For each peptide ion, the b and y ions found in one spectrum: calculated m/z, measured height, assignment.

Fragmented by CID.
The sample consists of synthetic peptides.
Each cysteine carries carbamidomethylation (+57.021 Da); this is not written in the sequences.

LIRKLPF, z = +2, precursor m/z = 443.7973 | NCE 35
166.086 ... 0.19 = y1
227.175 ... 0.02 = b2
252.663 ... 0.03 = y4^2+
263.139 ... 0.97 = y2
312.731 ... 0.07 = b5^2+
361.258 ... 0.50 = b6^2+
376.223 ... 0.12 = y3
383.277 ... 0.07 = b3
387.255 ... 0.11 = y6^2+
504.318 ... 0.02 = y4
511.371 ... 0.18 = b4
624.456 ... 1.00 = b5
660.419 ... 0.09 = y5
721.508 ... 0.10 = b6
773.503 ... 0.02 = y6

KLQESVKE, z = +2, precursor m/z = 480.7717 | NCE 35
148.060 ... 0.10 = y1
242.186 ... 0.07 = b2
276.155 ... 0.25 = y2
370.245 ... 0.06 = b3
375.224 ... 0.03 = y3
407.245 ... 0.05 = b7^2+
416.724 ... 0.30 = y7^2+
462.256 ... 0.24 = y4
499.287 ... 0.07 = b4
586.320 ... 0.04 = b5
591.298 ... 0.12 = y5
685.388 ... 1.00 = b6
719.357 ... 0.21 = y6
813.483 ... 0.34 = b7
832.441 ... 0.38 = y7

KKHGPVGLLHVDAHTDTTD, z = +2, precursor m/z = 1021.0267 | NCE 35
394.256 ... 0.03 = b3
451.278 ... 0.03 = b4
534.327 ... 0.03 = b10^2+
548.330 ... 0.01 = b5
552.215 ... 0.03 = y5
612.778 ... 0.02 = y11^2+
641.375 ... 0.03 = b12^2+
647.399 ... 0.06 = b6
676.893 ... 0.02 = b13^2+
689.274 ... 0.17 = y6
704.420 ... 0.03 = b7
745.423 ... 0.29 = b14^2+
760.311 ... 0.55 = y7
795.892 ... 0.20 = y15^2+
817.504 ... 0.14 = b8
824.402 ... 0.08 = y16^2+
853.460 ... 1.00 = b16^2+
875.338 ... 0.28 = y8
892.932 ... 0.70 = y17^2+
903.984 ... 0.27 = b17^2+
930.588 ... 0.28 = b9
954.508 ... 0.60 = b18^2+
956.979 ... 0.23 = y18^2+
974.406 ... 0.14 = y9
1067.647 ... 0.19 = b10
1111.465 ... 0.24 = y10
1166.716 ... 0.28 = b11
1224.549 ... 0.10 = y11
1281.743 ... 0.80 = b12
1337.633 ... 0.03 = y12
1352.780 ... 0.18 = b13
1394.655 ... 0.10 = y13
1489.839 ... 0.05 = b14
1590.776 ... 0.09 = y15
1647.797 ... 0.17 = y16
1784.856 ... 0.07 = y17

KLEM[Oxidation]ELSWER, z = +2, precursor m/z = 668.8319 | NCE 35
242.186 ... 0.09 = b2
304.162 ... 0.09 = y2
371.229 ... 0.18 = b3
410.203 ... 0.09 = y6^2+
490.241 ... 0.36 = y3
577.273 ... 0.82 = y4
581.776 ... 0.18 = b9^2+
604.784 ... 0.27 = y9^2+
647.307 ... 0.45 = b5
690.357 ... 0.73 = y5
760.391 ... 0.27 = b6
819.400 ... 0.45 = y6
847.423 ... 0.18 = b7
966.435 ... 0.73 = y7
1033.502 ... 0.18 = b8
1095.478 ... 1.00 = y8
1162.545 ... 0.55 = b9
1208.562 ... 1.00 = y9

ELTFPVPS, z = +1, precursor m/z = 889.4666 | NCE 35
302.171 ... 0.01 = y3
344.182 ... 0.03 = b3
399.224 ... 0.37 = y4
491.250 ... 0.05 = b4
546.292 ... 0.14 = y5
588.303 ... 0.05 = b5
647.340 ... 0.09 = y6
687.371 ... 1.00 = b6
760.424 ... 0.02 = y7
784.424 ... 0.07 = b7

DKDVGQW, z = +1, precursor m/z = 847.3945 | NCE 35
244.129 ... 0.03 = b2
333.156 ... 0.09 = y2
359.156 ... 0.11 = b3
390.177 ... 0.05 = y3
458.225 ... 0.62 = b4
489.246 ... 0.19 = y4
515.246 ... 0.17 = b5
604.273 ... 0.16 = y5
643.305 ... 1.00 = b6
732.367 ... 0.39 = y6

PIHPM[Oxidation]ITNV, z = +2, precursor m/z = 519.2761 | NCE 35
232.129 ... 0.17 = y2
296.649 ... 0.01 = b5^2+
333.177 ... 0.16 = y3
348.203 ... 0.22 = b3
353.191 ... 0.04 = b6^2+
403.715 ... 0.07 = b7^2+
414.208 ... 0.05 = y7^2+
445.256 ... 0.02 = b4
446.261 ... 0.14 = y4
460.737 ... 1.00 = b8^2+
592.291 ... 0.09 = b5
593.296 ... 0.02 = y5
690.349 ... 0.27 = y6
705.375 ... 0.38 = b6
806.423 ... 0.43 = b7
827.408 ... 0.02 = y7
920.466 ... 0.36 = b8

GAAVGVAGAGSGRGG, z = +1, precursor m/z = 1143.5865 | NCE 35
346.183 ... 0.04 = y4
356.193 ... 0.02 = b5
433.215 ... 0.07 = y5
455.261 ... 0.11 = b6
490.237 ... 0.15 = y6
526.298 ... 0.11 = b7
561.274 ... 0.15 = y7
583.320 ... 0.21 = b8
618.295 ... 0.26 = y8
654.357 ... 0.24 = b9
689.333 ... 0.21 = y9
711.378 ... 0.04 = b10
788.401 ... 0.18 = y10
798.410 ... 0.05 = b11
845.422 ... 0.29 = y11
855.432 ... 0.09 = b12
944.491 ... 0.33 = y12
1011.533 ... 1.00 = b13
1015.528 ... 0.28 = y13
1068.554 ... 0.15 = b14
1086.565 ... 0.30 = y14

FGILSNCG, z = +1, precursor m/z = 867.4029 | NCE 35
318.181 ... 0.11 = b3
350.113 ... 0.27 = y3
431.265 ... 0.21 = b4
437.145 ... 0.65 = y4
518.297 ... 0.17 = b5
550.229 ... 0.82 = y5
632.340 ... 1.00 = b6
663.313 ... 0.31 = y6
720.334 ... 0.07 = y7
792.371 ... 0.89 = b7

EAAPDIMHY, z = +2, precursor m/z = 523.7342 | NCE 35
182.081 ... 0.04 = y1
201.087 ... 0.01 = b2
272.124 ... 0.02 = b3
319.140 ... 0.04 = y2
388.176 ... 1.00 = y6^2+
423.694 ... 0.16 = y7^2+
433.197 ... 0.04 = b8^2+
450.181 ... 0.20 = y3
563.265 ... 0.05 = y4
678.292 ... 0.04 = y5
775.344 ... 0.22 = y6
846.381 ... 0.05 = y7
865.387 ... 0.03 = b8

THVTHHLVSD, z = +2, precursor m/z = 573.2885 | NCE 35
221.077 ... 0.05 = y2
239.114 ... 0.14 = b2
320.145 ... 0.03 = y3
338.182 ... 0.08 = b3
357.178 ... 0.07 = b6^2+
404.701 ... 0.02 = y7^2+
413.720 ... 0.34 = b7^2+
433.229 ... 0.02 = y4
439.230 ... 0.04 = b4
454.235 ... 0.05 = y8^2+
463.254 ... 1.00 = b8^2+
506.770 ... 0.26 = b9^2+
522.765 ... 0.05 = y9^2+
707.347 ... 0.07 = y6
713.348 ... 0.06 = b6
808.395 ... 0.11 = y7
826.432 ... 0.13 = b7
907.463 ... 0.15 = y8
925.500 ... 0.06 = b8

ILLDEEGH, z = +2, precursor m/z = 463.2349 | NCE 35
213.098 ... 0.01 = y2
227.175 ... 0.37 = b2
340.259 ... 0.06 = b3
342.141 ... 0.03 = y3
350.151 ... 0.05 = y6^2+
406.693 ... 0.09 = y7^2+
455.286 ... 0.06 = b4
471.183 ... 0.04 = y4
584.329 ... 0.01 = b5
586.210 ... 0.22 = y5
699.294 ... 1.00 = y6
812.378 ... 0.07 = y7

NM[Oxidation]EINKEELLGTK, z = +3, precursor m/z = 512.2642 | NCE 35
147.113 ... 0.02 = y1
248.160 ... 0.02 = y2
262.086 ... 0.19 = b2
266.179 ... 0.03 = y5^2+
305.182 ... 0.28 = y3
373.679 ... 0.03 = b6^2+
391.128 ... 0.10 = b3
395.221 ... 0.02 = y7^2+
418.266 ... 0.25 = y4
438.200 ... 0.16 = b7^2+
459.269 ... 0.18 = y8^2+
502.721 ... 0.98 = b8^2+
504.212 ... 1.00 = b4
516.290 ... 0.02 = y9^2+
531.350 ... 0.24 = y5
559.263 ... 0.10 = b9^2+
572.832 ... 0.55 = y10^2+
615.805 ... 0.09 = b10^2+
618.255 ... 0.05 = b5
637.354 ... 0.80 = y11^2+
644.316 ... 0.16 = b11^2+
660.393 ... 0.19 = y6
694.840 ... 0.08 = b12^2+
710.871 ... 0.15 = y12^2+
746.350 ... 0.03 = b6
789.435 ... 0.12 = y7
875.393 ... 0.02 = b7
1004.435 ... 0.01 = b8
1117.519 ... 0.03 = b9

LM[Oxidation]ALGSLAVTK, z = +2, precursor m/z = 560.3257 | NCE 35
248.160 ... 0.07 = y2
261.127 ... 0.21 = b2
332.164 ... 0.31 = b3
347.229 ... 0.04 = y3
418.266 ... 0.07 = y4
445.248 ... 0.17 = b4
502.269 ... 0.04 = b5
503.784 ... 0.15 = y10^2+
531.350 ... 0.05 = y5
618.382 ... 0.07 = y6
675.404 ... 0.60 = y7
702.385 ... 0.02 = b7
773.423 ... 0.02 = b8
788.488 ... 0.28 = y8
859.525 ... 1.00 = y9
872.491 ... 0.04 = b9
973.539 ... 0.02 = b10
1006.560 ... 0.02 = y10